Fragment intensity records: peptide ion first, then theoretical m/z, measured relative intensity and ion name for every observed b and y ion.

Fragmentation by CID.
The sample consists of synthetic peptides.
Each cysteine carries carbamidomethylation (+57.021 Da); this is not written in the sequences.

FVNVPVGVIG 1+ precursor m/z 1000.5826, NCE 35
<peaks>
361.187 2 (b3)
460.255 4 (b4)
541.334 65 (y6)
557.308 2 (b5)
640.403 6 (y7)
656.377 9 (b6)
713.398 9 (b7)
754.446 4 (y8)
812.466 91 (b8)
853.514 1 (y9)
925.551 100 (b9)
</peaks>

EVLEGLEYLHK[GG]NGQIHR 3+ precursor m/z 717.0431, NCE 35
<peaks>
229.118 4 (b2)
312.178 4 (y2)
342.202 3 (b3)
362.696 1 (y6^2)
425.262 5 (y3)
471.245 3 (b4)
483.765 10 (y7^2)
528.266 3 (b5)
552.294 13 (y8^2)
553.320 12 (y4)
608.837 16 (y9^2)
610.342 10 (y5)
641.350 85 (b6)
690.368 45 (y10^2)
724.385 3 (y6)
754.889 67 (y11^2)
770.393 3 (b7)
798.904 1 (b13^2)
811.432 13 (y12^2)
839.942 100 (y13^2)
862.934 1 (b14^2)
904.464 40 (y14^2)
919.476 1 (b15^2)
933.456 2 (b8)
961.006 41 (y15^2)
966.523 2 (y7)
988.005 7 (b16^2)
1010.540 1 (y16^2)
1046.540 1 (b9)
</peaks>

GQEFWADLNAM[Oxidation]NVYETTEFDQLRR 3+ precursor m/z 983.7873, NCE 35
<peaks>
315.130 2 (b3)
417.733 2 (y6^2)
462.198 3 (b4)
572.363 3 (y4)
583.302 4 (y9^2)
648.278 12 (b5)
719.315 7 (b6)
729.355 9 (y11^2)
778.889 2 (y12^2)
834.458 4 (y6)
835.910 6 (y13^2)
909.428 18 (y14^2)
944.947 30 (y15^2)
947.426 12 (b8)
963.501 3 (y7)
1001.968 51 (y16^2)
1058.510 32 (y17^2)
1061.469 3 (b9)
1116.024 73 (y18^2)
1132.506 2 (b10)
1151.542 100 (y19^2)
1244.582 70 (y20^2)
1318.116 26 (y21^2)
1382.637 14 (y22^2)
</peaks>

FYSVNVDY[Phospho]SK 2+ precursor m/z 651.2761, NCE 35
<peaks>
234.145 2 (y2)
311.139 24 (b2)
398.171 10 (b3)
452.694 1 (y7^2)
477.174 11 (y3)
496.210 3 (y8^2)
497.239 4 (b4)
592.201 39 (y4)
611.282 6 (b5)
691.270 15 (y5)
710.351 6 (b6)
805.313 56 (y6)
825.378 5 (b7)
904.381 20 (y7)
991.413 100 (y8)
1068.407 3 (b8)
1154.477 4 (y9)
1155.439 2 (b9)
</peaks>

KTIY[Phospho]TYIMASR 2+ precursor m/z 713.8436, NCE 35
<peaks>
230.150 5 (b2)
262.151 20 (y2)
289.160 2 (y5^2)
333.188 29 (y3)
343.234 4 (b3)
344.159 2 (b5^2)
370.692 1 (y6^2)
421.215 2 (y7^2)
425.691 1 (b6^2)
464.229 100 (y4)
482.233 2 (b7^2)
542.730 4 (y8^2)
547.753 4 (b8^2)
577.313 37 (y5)
583.272 6 (b9^2)
586.264 11 (b4)
599.272 17 (y9^2)
626.788 2 (b10^2)
649.796 99 (y10^2)
687.311 27 (b5)
740.376 29 (y6)
841.424 41 (y7)
850.375 13 (b6)
963.459 40 (b7)
1084.453 68 (y8)
1094.499 17 (b8)
1165.536 16 (b9)
1197.537 78 (y9)
1252.568 7 (b10)
1298.585 61 (y10)
</peaks>

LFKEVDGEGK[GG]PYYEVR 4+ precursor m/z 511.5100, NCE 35
<peaks>
175.119 1 (y1)
261.160 9 (b2)
274.187 10 (y2)
283.650 8 (y4^2)
356.854 2 (y7^3)
366.700 12 (b6^2)
389.255 2 (b3)
395.211 3 (b7^2)
403.230 19 (y3)
406.544 10 (b10^3)
413.708 22 (y6^2)
418.875 1 (y9^3)
437.882 8 (y10^3)
438.894 4 (b11^3)
459.732 4 (b8^2)
476.225 3 (y11^3)
488.243 9 (b9^2)
493.249 100 (b12^3)
518.297 2 (b4)
534.777 3 (y7^2)
547.603 8 (b13^3)
552.262 2 (y13^3)
563.288 16 (y8^2)
566.293 28 (y4)
590.618 4 (b14^3)
594.960 42 (y14^3)
609.312 11 (b10^2)
617.366 6 (b5)
623.640 3 (b15^3)
627.809 6 (y9^2)
643.983 47 (y15^3)
656.320 18 (y10^2)
657.838 35 (b11^2)
713.833 3 (y11^2)
729.357 4 (y5)
732.393 6 (b6)
739.370 9 (b12^2)
789.414 2 (b7)
826.409 20 (y6)
827.889 9 (y13^2)
918.457 2 (b8)
</peaks>

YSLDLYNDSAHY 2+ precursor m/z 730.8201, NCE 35
<peaks>
251.103 8 (b2)
319.140 7 (y2)
364.187 2 (b3)
390.177 3 (y3)
477.209 13 (y4)
479.214 18 (b4)
491.717 2 (y8^2)
592.236 30 (y5)
605.772 23 (y10^2)
640.283 18 (b11^2)
649.288 4 (y11^2)
706.279 48 (y6)
755.361 8 (b6)
869.342 100 (y7)
982.427 33 (y8)
984.431 7 (b8)
1097.453 37 (y9)
1142.500 1 (b10)
1210.537 18 (y10)
1279.559 1 (b11)
1297.570 5 (y11)
</peaks>

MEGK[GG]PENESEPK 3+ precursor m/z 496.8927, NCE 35
<peaks>
230.624 1 (y4^2)
244.166 29 (y2)
261.090 28 (b2)
280.628 2 (b4^2)
295.145 1 (y5^2)
318.112 2 (b3)
329.155 1 (b5^2)
352.167 3 (y6^2)
373.208 3 (y3)
393.676 10 (b6^2)
416.688 1 (y7^2)
450.698 3 (b7^2)
460.240 26 (y4)
465.214 59 (y8^2)
515.219 4 (b8^2)
558.735 4 (b9^2)
560.250 21 (b4)
586.283 5 (y9^2)
589.283 13 (y5)
614.794 100 (y10^2)
623.256 13 (b10^2)
671.783 11 (b11^2)
679.315 31 (y11^2)
703.326 10 (y6)
786.345 2 (b6)
929.421 15 (y8)
</peaks>

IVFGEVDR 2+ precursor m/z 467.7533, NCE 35
<peaks>
213.160 30 (b2)
290.146 1 (y2)
360.228 5 (b3)
361.677 16 (y6^2)
389.214 3 (y3)
417.250 1 (b4)
518.257 3 (y4)
546.292 2 (b5)
575.278 13 (y5)
722.347 100 (y6)
821.415 2 (y7)
</peaks>

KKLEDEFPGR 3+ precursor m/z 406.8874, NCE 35
<peaks>
165.100 18 (y3^2)
175.119 2 (y1)
232.140 7 (y2)
238.634 8 (y4^2)
307.679 7 (b5^2)
329.193 100 (y3)
370.281 1 (b3)
372.200 9 (b6^2)
445.735 26 (b7^2)
476.262 18 (y4)
481.733 1 (y8^2)
494.261 2 (b8^2)
499.324 2 (b4)
545.780 8 (y9^2)
605.304 5 (y5)
614.351 2 (b5)
743.393 3 (b6)
890.462 3 (b7)
</peaks>

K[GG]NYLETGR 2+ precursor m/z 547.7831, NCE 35
<peaks>
175.119 3 (y1)
232.140 13 (y2)
317.171 3 (b4^2)
333.188 53 (y3)
357.188 17 (b2)
381.693 1 (b5^2)
426.714 4 (y7^2)
460.727 2 (b7^2)
462.231 62 (y4)
520.251 37 (b3)
575.315 62 (y5)
633.336 22 (b4)
738.378 100 (y6)
762.378 25 (b5)
852.421 20 (y7)
863.426 17 (b6)
920.447 3 (b7)
</peaks>

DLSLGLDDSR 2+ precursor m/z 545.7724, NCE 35
<peaks>
229.118 22 (b2)
262.151 7 (y2)
316.150 21 (b3)
331.659 2 (y6^2)
377.178 5 (y3)
388.201 17 (y7^2)
429.234 17 (b4)
431.717 29 (y8^2)
486.256 13 (b5)
488.259 5 (y9^2)
492.205 45 (y4)
599.340 21 (b6)
605.289 23 (y5)
662.310 100 (y6)
714.367 4 (b7)
775.394 28 (y7)
829.394 7 (b8)
862.427 53 (y8)
</peaks>

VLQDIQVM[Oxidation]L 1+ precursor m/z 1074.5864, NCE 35
<peaks>
341.218 3 (b3)
378.206 3 (y3)
456.245 24 (b4)
506.264 20 (y4)
569.329 21 (b5)
619.348 6 (y5)
697.388 42 (b6)
734.375 4 (y6)
796.456 100 (b7)
862.434 12 (y7)
943.492 67 (b8)
975.518 1 (y8)
</peaks>